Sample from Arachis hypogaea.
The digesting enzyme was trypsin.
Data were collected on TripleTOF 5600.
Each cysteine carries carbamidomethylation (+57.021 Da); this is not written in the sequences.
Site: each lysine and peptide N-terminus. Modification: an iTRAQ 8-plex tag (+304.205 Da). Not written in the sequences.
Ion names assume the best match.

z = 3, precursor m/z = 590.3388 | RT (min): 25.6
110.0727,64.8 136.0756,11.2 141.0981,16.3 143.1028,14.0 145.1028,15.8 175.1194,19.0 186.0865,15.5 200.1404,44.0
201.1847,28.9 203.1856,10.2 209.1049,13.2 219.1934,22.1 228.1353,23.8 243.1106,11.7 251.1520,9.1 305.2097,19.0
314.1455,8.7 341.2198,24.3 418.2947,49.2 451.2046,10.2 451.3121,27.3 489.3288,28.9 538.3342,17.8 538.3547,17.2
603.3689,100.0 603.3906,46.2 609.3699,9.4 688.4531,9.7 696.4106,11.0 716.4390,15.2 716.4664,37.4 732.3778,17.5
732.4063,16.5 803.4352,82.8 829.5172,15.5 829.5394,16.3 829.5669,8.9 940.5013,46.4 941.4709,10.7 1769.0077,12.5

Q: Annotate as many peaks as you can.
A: {"175.12": "y1 +R", "732.41": "y6", "803.44": "y7 +A", "940.50": "y8 +H", "418.29": "b1 +L", "489.33": "b2 +A", "603.37": "b3 +N", "716.47": "b4 +I", "829.54": "b5 +L", "186.09": "int AN", "200.14": "int NI-CO", "209.10": "int HA", "228.14": "int NI", "243.11": "int NQ", "251.15": "int LH", "314.15": "int ANQ", "341.22": "int NIL", "451.20": "int HANQ", "110.07": "imm(H)", "305.21": "tag ion"}

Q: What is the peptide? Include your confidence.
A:
1) LANILHANQLTTR (prob. 99%)

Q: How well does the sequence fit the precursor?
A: The computed m/z is 590.3493; the error is therefore -17.9 ppm.